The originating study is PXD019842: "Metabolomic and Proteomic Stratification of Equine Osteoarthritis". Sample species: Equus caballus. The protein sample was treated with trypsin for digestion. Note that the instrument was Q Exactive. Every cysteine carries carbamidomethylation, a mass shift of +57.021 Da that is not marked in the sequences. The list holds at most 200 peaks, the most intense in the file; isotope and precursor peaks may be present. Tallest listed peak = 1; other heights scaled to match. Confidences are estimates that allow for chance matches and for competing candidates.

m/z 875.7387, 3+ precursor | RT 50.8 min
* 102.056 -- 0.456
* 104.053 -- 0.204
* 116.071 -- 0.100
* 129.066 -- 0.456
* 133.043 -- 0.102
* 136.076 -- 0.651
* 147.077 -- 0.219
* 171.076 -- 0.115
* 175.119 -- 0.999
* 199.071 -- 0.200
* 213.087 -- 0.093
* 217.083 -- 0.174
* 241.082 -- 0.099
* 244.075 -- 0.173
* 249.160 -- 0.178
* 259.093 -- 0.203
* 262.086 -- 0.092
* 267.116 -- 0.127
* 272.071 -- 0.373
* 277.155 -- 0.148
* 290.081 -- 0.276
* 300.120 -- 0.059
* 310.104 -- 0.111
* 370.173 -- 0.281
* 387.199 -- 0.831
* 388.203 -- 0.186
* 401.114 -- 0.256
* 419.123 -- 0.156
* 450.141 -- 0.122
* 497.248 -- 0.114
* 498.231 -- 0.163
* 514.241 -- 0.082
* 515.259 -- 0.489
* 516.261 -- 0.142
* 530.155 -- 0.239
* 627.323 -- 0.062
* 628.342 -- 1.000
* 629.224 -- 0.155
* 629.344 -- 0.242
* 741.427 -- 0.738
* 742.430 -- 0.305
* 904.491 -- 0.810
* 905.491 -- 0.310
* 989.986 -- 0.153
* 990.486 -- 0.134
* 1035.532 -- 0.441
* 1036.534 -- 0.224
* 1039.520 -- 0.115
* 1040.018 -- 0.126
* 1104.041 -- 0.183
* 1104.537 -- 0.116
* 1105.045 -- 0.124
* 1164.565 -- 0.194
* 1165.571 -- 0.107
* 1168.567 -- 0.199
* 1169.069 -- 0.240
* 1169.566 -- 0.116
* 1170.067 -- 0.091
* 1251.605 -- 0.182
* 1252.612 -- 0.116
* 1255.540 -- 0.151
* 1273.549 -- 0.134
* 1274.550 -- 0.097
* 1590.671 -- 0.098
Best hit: ECEEVIRNGGETSEMYLIQPDR (confident)
PTMs: only the fixed ones | Chemical formula: C108H173N31O41S2 | Theoretical neutral mass: 2624.1847 Da | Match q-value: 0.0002 | Source protein: Fibrinogen beta chain (FGB, F6PH38) | Protein positions: 244-265 | Taxon: Equus caballus | Measured neutral mass: 2624.194 Da
Fragment matches: 102.056: a1, 104.053: immonium M, 133.043: immonium C(cam), 136.076: immonium Y, 175.119: y1, 199.071: int(SE-H2O), 213.087: int(PD), 217.083: int(SE), 241.082: int(EE-H2O), 249.160: int(YL-CO), 259.093: int(EE), 262.086: a2, 272.071: b2-H2O, 277.155: int(YL), 290.081: b2, 370.173: y3-NH3, 387.199: y3, 388.203: y3 M+1, 401.114: b3-H2O, 419.123: b3, 497.248: y4-H2O, 498.231: y4-NH3, 515.259: y4, 516.261: y4 M+1, 530.155: b4-H2O, 628.342: y5, 629.224: b5-H2O, 629.344: y5 M+1, 741.427: y6, 742.430: y6 M+1, 904.491: y7, 905.491: y7 M+1, 989.986: y17^2+, 990.486: y17^2+ M+1, 1035.532: y8, 1036.534: y8 M+1, 1039.520: y18^2+, 1040.018: y18^2+ M+1, 1104.041: y19^2+, 1104.537: y19^2+ M+1, 1105.045: y19^2+ M+2, 1164.565: y9, 1165.571: y9 M+1, 1168.567: y20^2+, 1169.069: y20^2+ M+1, 1169.566: y20^2+ M+2, 1170.067: y20^2+ M+3, 1251.605: y10, 1252.612: y10 M+1, 1255.540: b11-H2O, 1273.549: b11, 1274.550: b11 M+1, 1590.671: b14